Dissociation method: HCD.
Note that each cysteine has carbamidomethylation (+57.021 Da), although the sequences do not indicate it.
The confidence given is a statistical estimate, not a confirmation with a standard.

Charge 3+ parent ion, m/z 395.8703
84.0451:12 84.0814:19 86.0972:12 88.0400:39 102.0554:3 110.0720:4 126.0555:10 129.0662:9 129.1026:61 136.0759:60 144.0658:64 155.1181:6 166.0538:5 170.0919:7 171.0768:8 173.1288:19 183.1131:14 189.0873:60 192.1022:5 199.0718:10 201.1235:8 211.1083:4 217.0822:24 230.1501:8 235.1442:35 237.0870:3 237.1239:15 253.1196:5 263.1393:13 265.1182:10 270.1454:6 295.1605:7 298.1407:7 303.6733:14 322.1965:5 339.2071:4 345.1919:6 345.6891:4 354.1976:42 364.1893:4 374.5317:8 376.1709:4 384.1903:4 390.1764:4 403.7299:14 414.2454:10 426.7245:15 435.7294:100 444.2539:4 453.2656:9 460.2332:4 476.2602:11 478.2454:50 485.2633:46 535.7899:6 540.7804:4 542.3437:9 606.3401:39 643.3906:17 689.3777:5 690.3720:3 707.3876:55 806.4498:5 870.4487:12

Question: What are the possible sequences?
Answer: DTVYTKGRVM(+15.99)
ID confidence: firm

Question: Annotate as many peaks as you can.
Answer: 166.0538 = y1, 478.2454 = y4, 606.3401 = y5, 303.6733 = y5^2, 707.3876 = y6, 354.1976 = y6^2, 870.4487 = y7, 435.7294 = y7^2, 485.2633 = y8^2, 535.7899 = y9^2, 217.0822 = b2, 102.0554 = y1-64, 201.1235 = y2-64, 414.2454 = y4-64, 460.2332 = y4-18, 542.3437 = y5-64, 295.1605 = y5-17^2, 643.3906 = y6-64, 689.3777 = y6-18, 322.1965 = y6-64^2, 345.1919 = y6-18^2, 806.4498 = y7-64, 403.7299 = y7-64^2, 426.7245 = y7-18^2, 453.2656 = y8-64^2, 476.2602 = y8-18^2, 199.0718 = b2-18, 298.1407 = b3-18, 88.0400 = a1, 189.0873 = a2, 230.1501 = int TK, 235.1442 = int VY-28, 237.1239 = int YT-28, 263.1393 = int VY, 265.1182 = int YT, 364.1893 = int TVY, 84.0814 = imm. K-17, 136.0759 = imm. Y

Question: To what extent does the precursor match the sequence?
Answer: We calculate m/z 395.8693, so the error is +2.6 ppm.

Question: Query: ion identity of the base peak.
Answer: At m/z 435.7294 the ion is y7^2, which denotes the last 7 residues (YTKGRVM), charge 2+.

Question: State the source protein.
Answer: Beta-casein (CSN2, P05814), residues 106 to 115.